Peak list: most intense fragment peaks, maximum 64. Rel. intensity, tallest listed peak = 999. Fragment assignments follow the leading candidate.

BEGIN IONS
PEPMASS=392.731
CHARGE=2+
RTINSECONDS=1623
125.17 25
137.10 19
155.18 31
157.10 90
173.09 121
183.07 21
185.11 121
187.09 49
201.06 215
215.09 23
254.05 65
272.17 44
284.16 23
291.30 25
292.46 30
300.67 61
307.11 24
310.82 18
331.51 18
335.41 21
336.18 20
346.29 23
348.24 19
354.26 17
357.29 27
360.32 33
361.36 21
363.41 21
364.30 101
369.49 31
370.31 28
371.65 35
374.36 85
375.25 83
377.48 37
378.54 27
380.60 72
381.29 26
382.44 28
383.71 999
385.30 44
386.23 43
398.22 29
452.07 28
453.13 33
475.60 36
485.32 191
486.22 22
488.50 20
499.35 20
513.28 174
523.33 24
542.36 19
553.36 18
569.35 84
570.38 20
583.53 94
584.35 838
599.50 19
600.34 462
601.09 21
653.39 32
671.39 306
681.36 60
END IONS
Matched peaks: y3 +ISR[Label:13C(6)15N(4)] (385.30), y5 +SQ (600.34), a2 (157.10), a5 (485.32), y1 or b2 (185.11), y4 or b5 (513.28), p-H2O++ (383.71)
Likeliest peptide: AISQISR[Label:13C(6)15N(4)], 50%; else ALSQLSR[Label:13C(6)15N(4)], 50%
Observed mass: 783.447 Da

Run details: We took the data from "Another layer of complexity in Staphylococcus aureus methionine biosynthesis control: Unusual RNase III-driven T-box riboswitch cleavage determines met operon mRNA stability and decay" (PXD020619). Sample source (organism): Staphylococcus aureus subsp. aureus str. Newman. Glass-bead lysis, TCEP reduction, iodoacetamide alkylation, tryptic in-solution digest, C18 ZipTip desalting; nanoLC (20 cm C18, 180 min acetonitrile gradient) on Orbitrap Elite/Velos Pro, full scan at 60,000 resolution, top-20 CID MS/MS in ion trap. The peptides come from proteins digested with trypsin. Fragmentation by CID. Fragments were measured at unit resolution, so match them within 0.5 m/z.